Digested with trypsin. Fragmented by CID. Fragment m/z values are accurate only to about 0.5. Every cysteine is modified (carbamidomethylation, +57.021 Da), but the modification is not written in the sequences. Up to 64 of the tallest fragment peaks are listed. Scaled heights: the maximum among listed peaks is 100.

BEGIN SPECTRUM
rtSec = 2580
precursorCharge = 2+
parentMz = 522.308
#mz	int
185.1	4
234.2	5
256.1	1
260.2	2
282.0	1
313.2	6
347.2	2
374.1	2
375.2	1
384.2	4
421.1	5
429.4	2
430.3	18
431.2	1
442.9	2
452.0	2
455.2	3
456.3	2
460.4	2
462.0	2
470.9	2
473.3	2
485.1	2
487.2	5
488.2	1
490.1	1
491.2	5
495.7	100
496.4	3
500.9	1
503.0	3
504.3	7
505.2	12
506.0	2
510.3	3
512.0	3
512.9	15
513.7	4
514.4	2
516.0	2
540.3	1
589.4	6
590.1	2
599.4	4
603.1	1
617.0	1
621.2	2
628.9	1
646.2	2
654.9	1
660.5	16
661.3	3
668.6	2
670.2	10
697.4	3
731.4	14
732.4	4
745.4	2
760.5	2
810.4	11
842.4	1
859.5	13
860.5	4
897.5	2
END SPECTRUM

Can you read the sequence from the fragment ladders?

Neutral precursor mass: 1042.601 Da, from m/z 522.308 at charge 2+.

y series, read from the C-terminus, starting from water plus a proton (19.018):
y2 234.2: +215.2 = a gap that may be K/Q + S, or N + T (this step gives no order)
y4 460.4: +226.2 = a gap that may be E + P, or L/I + L/I (this step gives no order)
y5 589.4: +129.0 = E
y6 660.5: +71.1 = A
y7 731.4: +70.9 = A
y8 859.5: +128.1 = K/Q
Intact peptide (MH+) less the final y ion: 184.1 = a gap that may be A + L/I, or P + S (this step gives no order)

The b series is read from the N-terminus and starts from a proton (1.007):
b2 185.1: +184.1 = a gap that may be A + L/I, or P + S (this step gives no order)
b3 313.2: +128.1 = K/Q
b4 384.2: +71.0 = A
b5 455.2: +71.0 = A
b7 697.4: +242.2 = a gap that may be E + L/I, or K/Q + N (this step gives no order)
b8 810.4: +113.0 = L/I
b9 897.5: +87.1 = S
Between the last b ion and the whole peptide (MH+ - H2O): 128.1 = K/Q

Joining the ladders at b 697.4 and y 460.4: 113.2 = L/I

Sequence with mass gaps: <184.1>(K/Q)AAELLS(K/Q). Read L as L or I.

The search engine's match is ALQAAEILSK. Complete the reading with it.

AL weighs 184.121, for the gap of 184.1.
Its calculated mass is 1042.602 Da, and the precursor gives 1042.601.

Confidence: confident
Fragment ions: {"185.1": "b2+", "234.2": "y2+", "313.2": "b3+", "384.2": "b4+", "430.3": "y8++", "455.2": "b5+", "460.4": "y4+", "589.4": "y5+", "660.5": "y6+", "661.3": "y6+ 13C", "697.4": "b7+", "731.4": "y7+", "732.4": "y7+ 13C", "810.4": "b8+", "859.5": "y8+", "860.5": "y8+ 13C", "897.5": "b9+"}